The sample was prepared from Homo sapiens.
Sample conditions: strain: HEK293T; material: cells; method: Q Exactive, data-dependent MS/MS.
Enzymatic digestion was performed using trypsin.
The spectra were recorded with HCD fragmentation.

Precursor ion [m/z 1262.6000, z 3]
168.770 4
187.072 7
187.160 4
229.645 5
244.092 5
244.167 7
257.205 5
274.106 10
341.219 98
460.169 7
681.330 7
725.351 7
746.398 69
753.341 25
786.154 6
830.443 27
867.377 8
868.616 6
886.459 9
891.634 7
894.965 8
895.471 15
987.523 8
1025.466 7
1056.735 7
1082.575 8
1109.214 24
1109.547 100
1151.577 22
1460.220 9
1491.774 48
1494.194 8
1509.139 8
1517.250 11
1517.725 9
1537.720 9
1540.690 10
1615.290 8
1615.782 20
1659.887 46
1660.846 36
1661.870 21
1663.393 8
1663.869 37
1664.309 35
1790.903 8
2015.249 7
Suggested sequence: GEGESPPVNGTDEAAGATGDAIEPAPPSQGAEAKGEVPPK as its M+1 isotope - 0.85
Elemental formula: C159H250N44O63
Calculated monoisotopic mass: 3783.7711 Da
Matched intensity: 48%
From protein: MARCKS-related protein (MARCKSL1, P49006)
Location: 44-83
Organism: Homo sapiens
Residues the ladder does not order: G1-E2, E4-S5, P6-V8, G10-T11, D12-I22, P24-A25, P26-Q29, G30-V37, P39-K40
Ion assignments: y2 244.167, y3 341.219, y11 1082.575, y15 1491.774, y15²⁺ 746.398, y17 1659.887, y17²⁺ 830.443, y18²⁺ 894.965, b2 187.072, b3 244.092, b5 460.169, b8 753.341, b9 867.377, b11 1025.466, y18-NH3²⁺ 886.459, a8 725.351, int. GES 274.106, y18²⁺+i 895.471